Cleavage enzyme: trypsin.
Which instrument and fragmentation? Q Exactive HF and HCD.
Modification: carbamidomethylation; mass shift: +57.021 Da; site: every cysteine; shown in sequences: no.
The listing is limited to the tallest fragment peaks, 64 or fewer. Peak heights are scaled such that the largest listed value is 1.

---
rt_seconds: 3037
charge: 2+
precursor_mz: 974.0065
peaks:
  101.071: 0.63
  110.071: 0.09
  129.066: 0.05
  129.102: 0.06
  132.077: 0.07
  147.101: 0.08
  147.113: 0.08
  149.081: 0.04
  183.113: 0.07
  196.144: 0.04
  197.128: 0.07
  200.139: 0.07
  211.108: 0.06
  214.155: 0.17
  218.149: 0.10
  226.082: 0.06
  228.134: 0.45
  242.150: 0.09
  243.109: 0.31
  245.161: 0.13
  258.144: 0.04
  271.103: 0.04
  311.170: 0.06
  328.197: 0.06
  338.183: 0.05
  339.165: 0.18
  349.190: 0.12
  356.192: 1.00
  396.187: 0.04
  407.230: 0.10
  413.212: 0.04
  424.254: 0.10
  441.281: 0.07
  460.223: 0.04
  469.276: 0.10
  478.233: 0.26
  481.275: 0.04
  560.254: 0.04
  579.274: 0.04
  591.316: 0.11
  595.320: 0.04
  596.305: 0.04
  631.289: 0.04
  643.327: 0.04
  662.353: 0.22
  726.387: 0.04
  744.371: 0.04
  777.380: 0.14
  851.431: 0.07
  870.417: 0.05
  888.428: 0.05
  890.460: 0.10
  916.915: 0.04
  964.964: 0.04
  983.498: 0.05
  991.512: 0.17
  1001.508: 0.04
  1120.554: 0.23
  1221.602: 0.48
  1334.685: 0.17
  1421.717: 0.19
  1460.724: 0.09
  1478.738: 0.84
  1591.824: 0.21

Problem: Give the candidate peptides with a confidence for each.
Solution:
* LNQIGSLTETLDAIEMAK, 0.99

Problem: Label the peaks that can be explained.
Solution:
  101.071 imm. Q
  129.102 y(1)-H2O
  147.113 y(1)
  200.139 a(2)
  211.108 b(2)-NH3
  214.155 QI-CO internal
  218.149 y(2)
  228.134 b(2)
  242.150 QI internal
  243.109 NQ internal
  258.144 IGS internal
  328.197 a(3)
  338.183 b(3)-H2O
  339.165 b(3)-NH3
  349.190 y(3)
  356.192 b(3)
  413.212 NQIG internal
  441.281 a(4)
  460.223 y(4)-H2O
  469.276 b(4)
  478.233 y(4)
  591.316 y(5)
  595.320 b(6)-H2O
  596.305 b(6)-NH3
  662.353 y(6)
  777.380 y(7)
  851.431 y(16)-H2O²⁺
  890.460 y(8)
  991.512 y(9)
  1120.554 y(10)
  1221.602 y(11)
  1334.685 y(12)
  1421.717 y(13)
  1460.724 y(14)-H2O
  1478.738 y(14)
  1591.824 y(15)